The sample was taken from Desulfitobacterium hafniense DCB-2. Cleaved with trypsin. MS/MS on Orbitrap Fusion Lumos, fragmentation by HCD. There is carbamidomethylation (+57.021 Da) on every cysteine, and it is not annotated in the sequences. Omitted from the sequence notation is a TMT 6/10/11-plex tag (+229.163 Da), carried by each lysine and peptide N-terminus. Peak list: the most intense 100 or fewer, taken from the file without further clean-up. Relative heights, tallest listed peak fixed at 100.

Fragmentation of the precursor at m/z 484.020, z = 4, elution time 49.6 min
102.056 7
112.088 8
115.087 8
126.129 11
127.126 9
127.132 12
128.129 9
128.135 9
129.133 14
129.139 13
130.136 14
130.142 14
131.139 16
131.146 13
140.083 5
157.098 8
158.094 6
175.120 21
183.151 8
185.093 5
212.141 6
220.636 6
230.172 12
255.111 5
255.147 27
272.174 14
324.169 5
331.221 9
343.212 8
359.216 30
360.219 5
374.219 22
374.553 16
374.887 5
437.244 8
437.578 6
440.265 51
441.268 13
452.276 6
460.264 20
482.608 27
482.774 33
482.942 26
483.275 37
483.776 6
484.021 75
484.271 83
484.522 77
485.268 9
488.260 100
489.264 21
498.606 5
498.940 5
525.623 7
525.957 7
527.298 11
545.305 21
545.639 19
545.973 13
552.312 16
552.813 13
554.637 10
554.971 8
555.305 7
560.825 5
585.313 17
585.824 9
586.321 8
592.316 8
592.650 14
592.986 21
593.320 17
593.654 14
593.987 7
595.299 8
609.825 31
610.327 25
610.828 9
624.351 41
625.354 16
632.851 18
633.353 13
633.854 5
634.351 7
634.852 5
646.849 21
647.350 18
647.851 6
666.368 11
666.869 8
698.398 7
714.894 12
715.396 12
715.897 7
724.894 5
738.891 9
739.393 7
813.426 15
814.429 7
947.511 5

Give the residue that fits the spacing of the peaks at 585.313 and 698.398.
Here the gap is 113.085, a match for leucine or isoleucine (L/I) with its residue mass of 113.084.

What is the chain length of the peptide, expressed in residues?
A total of 15 residues.

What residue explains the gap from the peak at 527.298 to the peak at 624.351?
Delta = 97.053; match: proline (P) (residue mass 97.053).

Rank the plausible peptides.
EEPIDRPSRPSPAPR
Confidence: 99%

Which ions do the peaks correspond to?
175.120 (y1), 272.174 (y2), 343.212 (y3), 440.265 (y4), 220.636 (y4 2+), 527.298 (y5), 624.351 (y6), 560.825 (y10 2+), 374.219 (y10 3+), 525.623 (y14 3+), 359.216 (b1), 488.260 (b2), 585.313 (b3), 698.398 (b4), 813.426 (b5), 437.244 (b9 3+), 498.606 (b11 3+), 554.637 (b13 3+), 158.094 (y1-NH3), 255.147 (y2-NH3), 947.511 (y9-NH3), 552.312 (y10-NH3 2+), 609.825 (y11-NH3 2+), 666.368 (y12-NH3 2+), 714.894 (y13-NH3 2+), 646.849 (b9-NH3 2+), 738.891 (b11-NH3 2+), 331.221 (a1), 460.264 (a2), 484.021 (parent 4+), 157.098 (internal PS-CO), 185.093 (internal PS), 102.056 (imm. E), 112.088 (imm. R-NH3), 230.172 (cleaved tag), 126.129 (tag reporter), 127.126 (tag reporter), 127.132 (tag reporter), 128.129 (tag reporter), 128.135 (tag reporter), 129.133 (tag reporter), 129.139 (tag reporter), 130.136 (tag reporter), 130.142 (tag reporter), 131.139 (tag reporter), 131.146 (tag reporter), 360.219 (b1 M+1), 374.553 (y10 3+ M+1), 374.887 (y10 3+ M+2), 437.578 (b9 3+ M+1), 441.268 (y4 M+1), 484.271 (parent 4+ M+1), 484.522 (parent 4+ M+2), 489.264 (b2 M+1), 498.940 (b11 3+ M+1), 525.957 (y14 3+ M+1), 552.813 (y10-NH3 2+ M+1), 554.971 (b13 3+ M+1), 555.305 (b13 3+ M+2), 586.321 (b3 M+1), 610.327 (y11-NH3 2+ M+1), 610.828 (y11-NH3 2+ M+2), 625.354 (y6 M+1), 647.350 (b9-NH3 2+ M+1), 647.851 (b9-NH3 2+ M+2), 666.869 (y12-NH3 2+ M+1), 715.396 (y13-NH3 2+ M+1), 715.897 (y13-NH3 2+ M+2), 739.393 (b11-NH3 2+ M+1), 814.429 (b5 M+1)

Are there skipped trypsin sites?
The peptide contains none.

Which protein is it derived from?
Uncharacterized protein (Dhaf_2898, B8FYJ8), residues 74 to 88.